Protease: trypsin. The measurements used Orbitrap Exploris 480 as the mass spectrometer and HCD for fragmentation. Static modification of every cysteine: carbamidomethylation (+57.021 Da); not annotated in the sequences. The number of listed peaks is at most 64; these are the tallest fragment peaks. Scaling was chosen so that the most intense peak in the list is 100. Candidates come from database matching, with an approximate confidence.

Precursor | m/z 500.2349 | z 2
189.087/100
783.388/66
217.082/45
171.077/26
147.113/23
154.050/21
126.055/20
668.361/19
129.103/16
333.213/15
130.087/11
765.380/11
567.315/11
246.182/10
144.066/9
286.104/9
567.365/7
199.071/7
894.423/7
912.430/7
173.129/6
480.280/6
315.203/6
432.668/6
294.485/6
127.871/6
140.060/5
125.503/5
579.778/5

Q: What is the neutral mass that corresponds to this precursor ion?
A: Take the m/z, subtract 1.00728, multiply what remains by 2, and you get 998.455 Da.

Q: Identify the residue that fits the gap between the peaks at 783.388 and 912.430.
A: The match is glutamate (E): gap 129.042, residue mass 129.043.

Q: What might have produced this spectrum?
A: SEDTSFSVK (prob. 99%)

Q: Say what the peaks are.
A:
- y1, 147.113
- y2, 246.182
- y3, 333.213
- y4, 480.280
- y5, 567.315
- y6, 668.361
- y7, 783.388
- y8, 912.430
- b2, 217.082
- y1-H2O, 129.103
- y1-NH3, 130.087
- y3-H2O, 315.203
- y7-H2O, 765.380
- y8-H2O, 894.423
- b2-H2O, 199.071
- a2, 189.087

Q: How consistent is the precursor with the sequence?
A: Compared with the calculated m/z (500.2351), the error amounts to -0.4 ppm.

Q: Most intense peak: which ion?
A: m/z 189.087, ion a2, the first 2 residues (SE), charge 1+, minus CO.

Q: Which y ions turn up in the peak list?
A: y1, y2, y3, y4, y5, y6, y7 and y8.

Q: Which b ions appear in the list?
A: b2.